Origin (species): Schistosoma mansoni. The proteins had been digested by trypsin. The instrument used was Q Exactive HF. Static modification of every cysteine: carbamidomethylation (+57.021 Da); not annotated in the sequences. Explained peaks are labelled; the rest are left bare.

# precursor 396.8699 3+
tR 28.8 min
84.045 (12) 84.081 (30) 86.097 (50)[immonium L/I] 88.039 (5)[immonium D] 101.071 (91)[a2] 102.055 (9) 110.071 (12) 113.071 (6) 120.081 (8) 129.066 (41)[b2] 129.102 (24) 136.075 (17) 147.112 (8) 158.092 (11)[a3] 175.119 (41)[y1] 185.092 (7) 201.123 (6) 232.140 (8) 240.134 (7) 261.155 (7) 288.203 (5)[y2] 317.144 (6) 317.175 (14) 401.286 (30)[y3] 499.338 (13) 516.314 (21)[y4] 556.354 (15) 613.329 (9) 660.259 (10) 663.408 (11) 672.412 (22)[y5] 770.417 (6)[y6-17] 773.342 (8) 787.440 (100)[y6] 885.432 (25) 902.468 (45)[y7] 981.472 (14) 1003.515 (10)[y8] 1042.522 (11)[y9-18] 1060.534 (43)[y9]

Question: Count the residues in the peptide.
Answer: 11 residues long.

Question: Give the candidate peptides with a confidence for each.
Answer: {"GAGTN[+0.9840]DRDLIR": 0.99}

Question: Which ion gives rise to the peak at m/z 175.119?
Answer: The peak at m/z 175.119 comes from y1, that is, the last residue (R), charge 1+.

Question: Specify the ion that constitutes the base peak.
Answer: m/z 787.440 represents y6, namely the last 6 residues (DRDLIR), charge 1+.

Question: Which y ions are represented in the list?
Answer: y1, y2, y3, y4, y5, y6, y7, y8 and y9.